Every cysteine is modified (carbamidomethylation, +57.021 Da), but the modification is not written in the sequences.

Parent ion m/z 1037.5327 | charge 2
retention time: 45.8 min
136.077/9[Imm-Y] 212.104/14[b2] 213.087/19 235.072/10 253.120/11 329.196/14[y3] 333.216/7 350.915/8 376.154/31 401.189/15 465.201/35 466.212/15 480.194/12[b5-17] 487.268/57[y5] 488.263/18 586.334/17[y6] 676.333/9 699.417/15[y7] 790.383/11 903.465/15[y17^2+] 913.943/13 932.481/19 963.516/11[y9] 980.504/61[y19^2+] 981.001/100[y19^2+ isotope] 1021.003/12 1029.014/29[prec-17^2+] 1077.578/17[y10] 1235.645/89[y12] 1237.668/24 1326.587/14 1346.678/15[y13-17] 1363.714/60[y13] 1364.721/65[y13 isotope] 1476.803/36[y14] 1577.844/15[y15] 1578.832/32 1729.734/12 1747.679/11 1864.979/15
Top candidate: NPGPMTLQGTNTYLVGTGPR, 0.99
Modifications: none; Molecular formula: C89H144N26O29S; Monoisotopic mass: 2073.0313 Da; Backbone bonds with an ion: 13 of 19; Protein: Endoribonuclease LACTB2 (LACTB2, Q53H82); Taxon: Homo sapiens; Order not shown by the fragments: P4-M5, G9-T10, T12-Y13, G16-T17, G18-R20

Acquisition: Taxon: Homo sapiens. Peptide fragmentation: HCD.